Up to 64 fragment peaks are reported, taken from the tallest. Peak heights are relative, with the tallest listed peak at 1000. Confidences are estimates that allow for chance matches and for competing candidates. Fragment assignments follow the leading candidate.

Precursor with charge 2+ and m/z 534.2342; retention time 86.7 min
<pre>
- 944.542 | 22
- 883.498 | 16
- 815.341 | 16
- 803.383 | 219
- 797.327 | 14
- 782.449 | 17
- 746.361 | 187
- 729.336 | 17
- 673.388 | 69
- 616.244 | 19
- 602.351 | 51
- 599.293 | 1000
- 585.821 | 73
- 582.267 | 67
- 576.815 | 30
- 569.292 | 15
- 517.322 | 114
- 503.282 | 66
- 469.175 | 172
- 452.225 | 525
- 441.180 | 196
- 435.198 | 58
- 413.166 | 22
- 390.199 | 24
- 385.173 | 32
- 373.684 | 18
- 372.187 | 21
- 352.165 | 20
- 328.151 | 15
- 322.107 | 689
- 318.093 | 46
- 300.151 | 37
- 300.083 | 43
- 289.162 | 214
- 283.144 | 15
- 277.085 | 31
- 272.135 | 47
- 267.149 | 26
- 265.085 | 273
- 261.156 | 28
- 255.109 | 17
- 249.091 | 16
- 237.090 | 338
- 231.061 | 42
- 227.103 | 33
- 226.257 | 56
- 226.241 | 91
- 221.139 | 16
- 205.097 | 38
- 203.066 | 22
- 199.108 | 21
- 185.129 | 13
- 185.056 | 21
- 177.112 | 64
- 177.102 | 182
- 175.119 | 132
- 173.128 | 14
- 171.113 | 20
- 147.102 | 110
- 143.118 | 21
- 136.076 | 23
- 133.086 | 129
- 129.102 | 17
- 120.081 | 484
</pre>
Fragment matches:
mz,ion
175.119,y1+ +R
289.162,y2+ +N
452.225,y3+ +Y
599.293,y4+ +F
300.151,y4++
746.361,y5+ +F
373.684,y5++
803.383,y6+ +G
265.085,b2+ +C[+47.9847]L
322.107,b3+ +G
469.175,b4+ +F
616.244,b5+ +F
272.135,y2-NH3+
435.198,y3-NH3+
582.267,y4-NH3+
729.336,y5-NH3+
237.090,a2+
441.180,a4+
143.118,internal LG-CO
171.113,internal LG
177.102,internal GF-CO
205.097,internal GF
352.165,internal GFF
120.081,Imm-F
136.076,Imm-Y
Top hit: C[+47.9847]LGFFYNR, probability 85% / anything else, probability 15%
Modified residues: trioxidation on C1 | Intensity explained: 77% | Cleavages seen: 6 of 7 | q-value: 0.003 | Order taken from the database: C1-L2

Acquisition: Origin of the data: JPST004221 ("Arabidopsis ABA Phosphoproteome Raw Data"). The analysed material came from Arabidopsis thaliana. Recorded for this sample: strain: Col-0; genotype: wild type; material: root; treatment: abscisic acid (ABA); dose: 50 µM; time: 0 min; extract: phosphopeptide enrichment (HAMMOC). Enzyme: trypsin. Data were collected with HCD fragmentation on Q Exactive.